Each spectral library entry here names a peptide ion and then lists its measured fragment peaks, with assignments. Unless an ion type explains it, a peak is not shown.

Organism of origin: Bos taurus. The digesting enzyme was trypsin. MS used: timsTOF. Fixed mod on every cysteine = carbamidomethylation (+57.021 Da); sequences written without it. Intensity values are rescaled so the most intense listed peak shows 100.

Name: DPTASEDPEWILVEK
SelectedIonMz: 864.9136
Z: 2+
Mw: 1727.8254
mz_values: [314.133,367.158,375.214,385.167,472.201,488.299,507.281,716.267,749.861,916.500,1013.567,1128.582,1257.624,1344.672,1728.824]
intensity_values: [13,12,2,7,2,4,4,18,3,4,10,7,7,8,100]
ion: ["b3+","b4-H2O+","y3+","b4+","b5+","y4+","y8++","b7+","y13-H2O++","y7+","y8+","y9+","y10+","y11+","parent+"]
How sure: confident

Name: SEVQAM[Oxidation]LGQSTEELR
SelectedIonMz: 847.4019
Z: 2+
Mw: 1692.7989
mz_values: [288.201,316.149,444.207,507.763,515.240,546.289,629.325,644.270,645.253,647.328,662.279,681.332,689.832,734.366,739.363,757.343,775.358,815.399,832.387,919.443,1029.464,1032.523,1179.571,1277.565,1693.799]
intensity_values: [14,7,9,8,32,8,5,22,15,9,20,12,26,37,20,7,47,9,20,96,6,42,25,11,100]
ion: ["y2+","b3+","b4+","y9-H2O++","b5+","y4+","y5-H2O+","b6-H2O+","b6-NH3+","y5+","b6+","y12-NH3++","y12++","y6+","y13++","b7-H2O+","b7+","parent-CH4SO++","b8+","y8+","b10-H2O+","y9+","y10+","b12+","parent+"]
How sure: confident

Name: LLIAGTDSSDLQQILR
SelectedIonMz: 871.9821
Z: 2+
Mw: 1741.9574
mz_values: [199.183,227.175,242.150,340.258,355.232,401.287,411.294,468.315,529.342,551.351,640.373,657.400,657.830,666.841,684.385,693.347,749.900,770.483,771.410,885.515,972.539,973.496,1059.574,1086.568,1174.602,1275.653,1314.647,1332.670,1386.682,1403.706,1498.767,1516.781,1742.958]
intensity_values: [15,10,6,69,11,14,12,6,49,11,5,33,6,20,19,6,9,29,6,15,11,7,29,7,24,31,6,76,5,100,39,74,75]
ion: ["a2+","b2+","internal-LQ","b3+","internal-QIL","y3+","b4+","b5+","y4+","b6-H2O+","y5-NH3+","y5+","y12-H2O++","y12++","b7+","y13-H2O++","y14-H2O++","y6+","b8+","y7+","y8+","b10+","y9+","b11+","y10+","y11+","y12-H2O+","y12+","y13-NH3+","y13+","y14-H2O+","y14+","parent+"]
How sure: confident